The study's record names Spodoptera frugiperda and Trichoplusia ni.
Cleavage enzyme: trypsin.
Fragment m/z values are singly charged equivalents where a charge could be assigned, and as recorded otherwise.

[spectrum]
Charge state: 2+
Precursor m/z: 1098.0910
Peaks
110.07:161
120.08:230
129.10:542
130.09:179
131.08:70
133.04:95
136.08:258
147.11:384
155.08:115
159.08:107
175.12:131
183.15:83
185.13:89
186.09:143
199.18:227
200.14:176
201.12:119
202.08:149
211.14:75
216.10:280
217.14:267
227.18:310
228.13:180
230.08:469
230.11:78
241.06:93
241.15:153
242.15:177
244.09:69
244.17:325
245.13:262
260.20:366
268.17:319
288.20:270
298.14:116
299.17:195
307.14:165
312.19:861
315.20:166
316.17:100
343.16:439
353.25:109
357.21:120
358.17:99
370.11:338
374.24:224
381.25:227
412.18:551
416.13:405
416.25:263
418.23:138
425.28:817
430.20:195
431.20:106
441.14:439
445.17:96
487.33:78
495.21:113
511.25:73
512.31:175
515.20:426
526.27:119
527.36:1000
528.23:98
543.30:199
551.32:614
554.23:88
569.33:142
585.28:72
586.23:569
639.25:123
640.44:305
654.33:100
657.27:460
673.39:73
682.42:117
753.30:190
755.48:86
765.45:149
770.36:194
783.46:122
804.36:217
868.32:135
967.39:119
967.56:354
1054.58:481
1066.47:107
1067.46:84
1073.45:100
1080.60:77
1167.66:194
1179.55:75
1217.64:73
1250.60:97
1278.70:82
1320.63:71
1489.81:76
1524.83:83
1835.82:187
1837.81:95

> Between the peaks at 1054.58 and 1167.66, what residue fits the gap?
The gap amounts to 113.08; the matching residue is leucine or isoleucine (L/I) at residue mass 113.08.

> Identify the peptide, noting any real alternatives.
1) MLANLQTQQISPDDLPGILK (very strong)

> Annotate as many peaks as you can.
y1-H2O = 129.10 | y1-NH3 = 130.09 | y1 = 147.11 | a2 = 217.14 | b2 = 245.13 | y2 = 260.20 | internal LPG = 268.17 | internal LAN = 299.17 | b3 = 316.17 | internal QTQ = 358.17 | internal LPGI = 381.25 | b5-NH3 = 526.27 | y5 = 527.36 | b5 = 543.30 | y6 = 640.44 | b6-NH3 = 654.33 | y10 = 1054.58 | y11 = 1167.66 | y12-NH3 = 1278.70 | y14 = 1524.83

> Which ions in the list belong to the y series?
y1, y2, y5, y6, y10, y11 and y14.

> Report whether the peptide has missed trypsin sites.
No, none.